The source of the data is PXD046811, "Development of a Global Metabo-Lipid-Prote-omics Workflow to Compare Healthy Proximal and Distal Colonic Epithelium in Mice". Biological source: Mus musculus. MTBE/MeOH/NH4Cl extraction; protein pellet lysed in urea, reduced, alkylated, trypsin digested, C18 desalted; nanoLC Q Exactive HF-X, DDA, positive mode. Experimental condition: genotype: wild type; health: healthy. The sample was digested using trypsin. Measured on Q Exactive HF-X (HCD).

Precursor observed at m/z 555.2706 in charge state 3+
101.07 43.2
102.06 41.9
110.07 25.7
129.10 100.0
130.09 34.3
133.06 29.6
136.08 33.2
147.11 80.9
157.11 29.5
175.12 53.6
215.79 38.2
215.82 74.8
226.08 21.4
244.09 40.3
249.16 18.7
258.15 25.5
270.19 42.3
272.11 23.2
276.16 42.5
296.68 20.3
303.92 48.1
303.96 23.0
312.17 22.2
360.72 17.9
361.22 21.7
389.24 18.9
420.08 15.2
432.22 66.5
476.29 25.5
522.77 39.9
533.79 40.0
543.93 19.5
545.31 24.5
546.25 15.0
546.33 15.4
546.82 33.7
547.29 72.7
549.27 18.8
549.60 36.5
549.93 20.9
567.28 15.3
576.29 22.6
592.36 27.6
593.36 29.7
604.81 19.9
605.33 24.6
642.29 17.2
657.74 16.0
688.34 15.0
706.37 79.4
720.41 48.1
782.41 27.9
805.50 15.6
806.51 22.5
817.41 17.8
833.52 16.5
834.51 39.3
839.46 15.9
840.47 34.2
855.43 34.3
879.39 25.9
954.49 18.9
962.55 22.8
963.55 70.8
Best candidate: C[+57.0215]KQ[-17.0265]LESTQTESNKK
Match probability: 65%
Other candidates: C[+57.0215]KQLESTQ[-17.0265]TESNKK, probability 5%
Precursor neutral mass: 1662.790 Da
Assignments for the first candidate: y1-18 (129.10) | y1 (147.11) | y6 (706.37) | immonium Q (101.07) | immonium E (102.06) | precursor-18^3+i (549.60) | y1-17 (130.09) | y4 (476.29) | y5 (605.33) | b2-17 (272.11) | precursor-18^3 (549.27) | y7-17 (817.41) | b5 (642.29) | y12^2 (688.34)